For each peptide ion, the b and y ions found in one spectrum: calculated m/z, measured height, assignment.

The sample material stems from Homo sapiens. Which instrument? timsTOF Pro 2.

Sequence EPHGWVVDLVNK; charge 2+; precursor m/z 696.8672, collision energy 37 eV
261.156 100 y2
360.224 72 y3
364.162 99 b3
588.335 64 y5
607.262 80 b5
786.472 31 y7
920.426 57 b8
1029.573 36 y9
1033.510 55 b9
1246.621 40 b11

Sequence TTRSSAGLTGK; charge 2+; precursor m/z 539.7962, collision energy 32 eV
204.134 14 y2
305.182 65 y3
418.266 100 y4
446.236 8 b4
533.268 6 b5
633.357 11 y7
661.326 44 b7
774.410 12 b8
875.458 5 b9
876.490 19 y9
932.480 6 b10
977.537 14 y10

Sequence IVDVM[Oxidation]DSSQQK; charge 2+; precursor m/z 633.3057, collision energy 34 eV
328.187 46 b3
427.255 56 b4
490.262 39 y4
574.291 27 b5
577.294 35 y5
692.321 100 y6
776.349 31 b7
839.356 34 y7
938.425 29 y8
991.440 49 b9
1053.452 43 y9
1119.499 34 b10
1152.520 21 y10

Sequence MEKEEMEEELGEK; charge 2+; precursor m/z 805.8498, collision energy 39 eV
518.228 100 b4
575.304 30 y5
833.389 34 y7
1093.472 14 y9
1165.439 25 b9
1222.514 20 y10

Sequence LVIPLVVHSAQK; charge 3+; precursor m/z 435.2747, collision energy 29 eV
213.160 15 b2
275.171 16 y2
285.653 7 y5++
326.244 19 b3
335.188 19 y6++
346.208 9 y3
384.722 13 y7++
423.297 18 b4
433.241 47 y4
441.264 16 y8++
489.790 100 y9++
546.332 8 y10++
570.299 73 y5
579.356 13 b11++
669.368 75 y6
768.436 63 y7
881.520 44 y8
978.573 10 y9

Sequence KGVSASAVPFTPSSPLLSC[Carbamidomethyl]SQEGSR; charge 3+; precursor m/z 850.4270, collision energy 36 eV
523.287 100 b11++
617.298 62 y11++
700.399 42 b8
797.452 49 b9
820.456 40 b17++
910.368 28 y8
925.441 53 y17++
1023.452 40 y9
1045.568 35 b11